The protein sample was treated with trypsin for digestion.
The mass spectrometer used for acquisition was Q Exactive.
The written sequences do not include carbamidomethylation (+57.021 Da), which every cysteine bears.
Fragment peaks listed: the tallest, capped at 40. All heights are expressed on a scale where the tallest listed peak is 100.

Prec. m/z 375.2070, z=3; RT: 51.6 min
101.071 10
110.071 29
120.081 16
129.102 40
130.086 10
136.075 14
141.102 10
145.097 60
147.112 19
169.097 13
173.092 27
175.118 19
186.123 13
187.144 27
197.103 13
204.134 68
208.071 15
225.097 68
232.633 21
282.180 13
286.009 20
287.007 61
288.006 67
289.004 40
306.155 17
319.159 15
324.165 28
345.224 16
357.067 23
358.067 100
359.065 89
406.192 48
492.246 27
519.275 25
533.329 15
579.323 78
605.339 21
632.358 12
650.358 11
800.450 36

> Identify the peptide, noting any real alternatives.
* VSHPALLSDGK: 99%

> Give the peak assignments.
110.071 is immonium H, 129.102 is y1-H2O, 130.086 is y1-NH3, 147.112 is y1, 169.097 is b2-H2O, 186.123 is y2-H2O, 204.134 is y2, 282.180 is PAL internal, 306.155 is b3-H2O, 319.159 is y3, 324.165 is b3, 406.192 is y4, 519.275 is y5, 605.339 is b6, 632.358 is y6, 800.450 is y8

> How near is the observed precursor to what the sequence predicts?
The calculated m/z comes out at 375.2084, for an error of -3.7 ppm.

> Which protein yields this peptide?
Laminin subunit alpha-1 (LAMA1, P25391, Homo sapiens), residues 2786 to 2796; number of other genes with the same peptide: 1.

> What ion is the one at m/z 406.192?
The peak at m/z 406.192 is assigned to y4, which represents the last 4 residues (SDGK), charge 1+.